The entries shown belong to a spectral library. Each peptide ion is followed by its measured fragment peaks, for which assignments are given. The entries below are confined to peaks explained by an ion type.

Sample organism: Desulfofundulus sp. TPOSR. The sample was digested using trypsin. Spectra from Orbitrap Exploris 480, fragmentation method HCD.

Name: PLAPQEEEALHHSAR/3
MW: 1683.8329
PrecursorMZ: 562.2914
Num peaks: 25
101.07 7 immonium Q
102.06 8 immonium E
110.07 43 immonium H
141.10 8 internal AP-CO
169.10 8 internal AP
175.12 10 y1
183.15 67 a2
211.15 61 b2
226.12 10 internal PQ
282.18 26 b3
304.16 6 y5++
333.19 13 y3
468.57 24 y12+++
470.24 23 y4
589.78 7 y10++
607.31 19 y5
645.30 12 y11-NH3++
653.80 6 y11++
702.34 100 y12++
737.85 27 y13++
738.36 39 y13++ M+1
791.43 8 y7
920.47 9 y8
1049.52 10 y9
1178.56 12 y10
Chance of being right: 90%

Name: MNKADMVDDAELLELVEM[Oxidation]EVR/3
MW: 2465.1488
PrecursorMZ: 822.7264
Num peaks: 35
102.06 24 immonium E
104.05 37 immonium M
175.12 37 y1
201.09 10 internal AE
215.14 13 internal EL-CO
243.14 23 internal EL
274.19 27 y2
356.22 14 internal ELL
403.23 13 y3
431.14 17 internal DDAE
446.23 9 y7++
486.27 11 y4-CH4SO
510.71 31 b9++
546.23 14 b10++
550.27 34 y4
560.26 14 b5
610.76 23 b11++
615.31 38 y5-CH4SO
667.30 17 b12++
679.31 100 y5
778.38 100 y6
788.36 19 b14++
790.36 13 b7
827.47 33 y7-CH4SO
891.46 66 y7
956.51 48 y8-CH4SO
1020.51 90 y8
1069.60 20 y9-CH4SO
1091.46 16 b10
1133.58 30 y9
1134.59 36 y9 M+1
1220.50 56 b11
1221.50 57 b11 M+1
1333.60 20 b12
1334.59 28 b12 M+1
Chance of being right: 99%

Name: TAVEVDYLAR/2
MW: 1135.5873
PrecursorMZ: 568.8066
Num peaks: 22
102.06 7 immonium E
136.08 5 immonium Y
143.12 10 internal AV-CO
145.10 59 a2
171.11 5 internal AV
173.09 74 b2
175.12 13 y1
201.12 25 internal VE-CO
229.12 27 internal VE
246.16 7 y2
272.16 18 b3
359.24 6 y3
383.19 4 b4-H2O
401.21 11 b4
522.31 34 y4
559.80 4 precursor-H2O++
637.33 50 y5
736.40 76 y6
847.43 10 y7-H2O
865.45 100 y7
964.52 59 y8
1035.55 6 y9
Chance of being right: 99%